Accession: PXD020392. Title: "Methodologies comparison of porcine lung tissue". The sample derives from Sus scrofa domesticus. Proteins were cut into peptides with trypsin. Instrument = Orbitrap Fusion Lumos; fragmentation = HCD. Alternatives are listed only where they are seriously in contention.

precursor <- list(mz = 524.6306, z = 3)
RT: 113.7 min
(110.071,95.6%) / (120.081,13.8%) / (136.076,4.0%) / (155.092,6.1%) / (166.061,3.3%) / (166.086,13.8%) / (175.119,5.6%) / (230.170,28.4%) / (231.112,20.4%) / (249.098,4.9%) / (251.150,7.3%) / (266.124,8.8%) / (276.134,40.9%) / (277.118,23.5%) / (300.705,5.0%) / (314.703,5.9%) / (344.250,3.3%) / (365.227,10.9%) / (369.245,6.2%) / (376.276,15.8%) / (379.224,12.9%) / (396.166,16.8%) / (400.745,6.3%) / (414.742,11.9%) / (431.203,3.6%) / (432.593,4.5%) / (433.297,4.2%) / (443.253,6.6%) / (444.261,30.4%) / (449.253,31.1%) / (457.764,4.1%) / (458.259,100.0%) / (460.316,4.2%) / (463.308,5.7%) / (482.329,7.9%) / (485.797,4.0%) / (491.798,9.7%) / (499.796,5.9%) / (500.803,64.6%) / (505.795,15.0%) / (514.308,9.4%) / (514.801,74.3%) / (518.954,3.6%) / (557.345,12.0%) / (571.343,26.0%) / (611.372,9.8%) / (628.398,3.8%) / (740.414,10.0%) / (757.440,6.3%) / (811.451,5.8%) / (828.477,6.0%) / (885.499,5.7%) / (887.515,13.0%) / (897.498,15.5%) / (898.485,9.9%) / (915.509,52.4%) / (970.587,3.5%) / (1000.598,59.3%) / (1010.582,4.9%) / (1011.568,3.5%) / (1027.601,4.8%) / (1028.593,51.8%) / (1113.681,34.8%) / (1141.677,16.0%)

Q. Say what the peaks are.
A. {"110.071": "imm H", "120.081": "imm F", "166.086": "y1+", "230.170": "tag ion", "251.150": "LH internal", "266.124": "HQ internal", "276.134": "y2-H2O+", "277.118": "y2-NH3+", "314.703": "b3++", "379.224": "b4++", "414.742": "b5++", "431.203": "y3+", "449.253": "b6-H2O++", "458.259": "b6++", "482.329": "b2-NH3+", "505.795": "b7-H2O++", "514.801": "b7++", "518.954": "parent-NH3+++", "571.343": "b8++", "611.372": "b3-NH3+", "628.398": "b3+", "740.414": "b4-NH3+", "757.440": "b4+", "811.451": "b5-NH3+", "828.477": "b5+", "887.515": "a6+", "897.498": "b6-H2O+", "898.485": "b6-NH3+", "915.509": "b6+", "1000.598": "a7+", "1010.582": "b7-H2O+", "1011.568": "b7-NH3+", "1028.593": "b7+", "1113.681": "a8+", "1141.677": "b8+"}

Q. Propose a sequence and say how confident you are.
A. (+229.16)-RLEEASLLHQF - 0.99

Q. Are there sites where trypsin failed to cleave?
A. The peptide has 1, after R1.